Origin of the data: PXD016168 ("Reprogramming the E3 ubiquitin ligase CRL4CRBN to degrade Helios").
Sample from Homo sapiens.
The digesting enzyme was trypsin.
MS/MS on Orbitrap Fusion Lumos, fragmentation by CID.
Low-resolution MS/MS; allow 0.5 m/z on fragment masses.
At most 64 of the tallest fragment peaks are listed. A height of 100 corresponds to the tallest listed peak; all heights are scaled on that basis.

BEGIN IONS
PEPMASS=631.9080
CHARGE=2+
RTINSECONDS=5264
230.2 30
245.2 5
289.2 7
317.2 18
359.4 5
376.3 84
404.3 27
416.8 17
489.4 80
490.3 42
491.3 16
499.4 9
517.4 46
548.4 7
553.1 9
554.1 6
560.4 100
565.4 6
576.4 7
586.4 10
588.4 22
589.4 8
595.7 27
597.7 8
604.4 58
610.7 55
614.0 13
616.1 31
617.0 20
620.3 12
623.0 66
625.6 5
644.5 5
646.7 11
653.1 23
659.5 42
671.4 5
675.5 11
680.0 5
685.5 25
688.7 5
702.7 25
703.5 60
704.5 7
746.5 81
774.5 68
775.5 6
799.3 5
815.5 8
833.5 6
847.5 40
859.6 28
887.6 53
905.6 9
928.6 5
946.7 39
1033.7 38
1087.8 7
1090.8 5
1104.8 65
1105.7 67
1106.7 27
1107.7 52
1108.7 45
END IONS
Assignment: (tmt)-SSLSVALK(tmt)
Confidence in the match: 99%
Mods: a TMT 6/10/11-plex tag on the N-terminus and a TMT 6/10/11-plex tag on K8 | Monoisotopic mass: 1261.8011 Da | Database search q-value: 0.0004 | Organism: Homo sapiens
Assignments:
560.4: y3
376.3: y1 or a2
746.5: y5
489.4: y2 or a3
774.5: b6
623.0: precursor-H2O²⁺
703.5: b5
604.4: b4
887.6: b7
517.4: b3
659.5: y4
946.7: y7
859.6: y6
404.3: b2
685.5: b5-H2O
317.2: b1
675.5: a5
586.4: b4-H2O
499.4: b3-H2O
289.2: a1
704.5: b5 13C
576.4: a4
775.5: b6 13C
359.4: y1-NH3
928.6: y7-H2O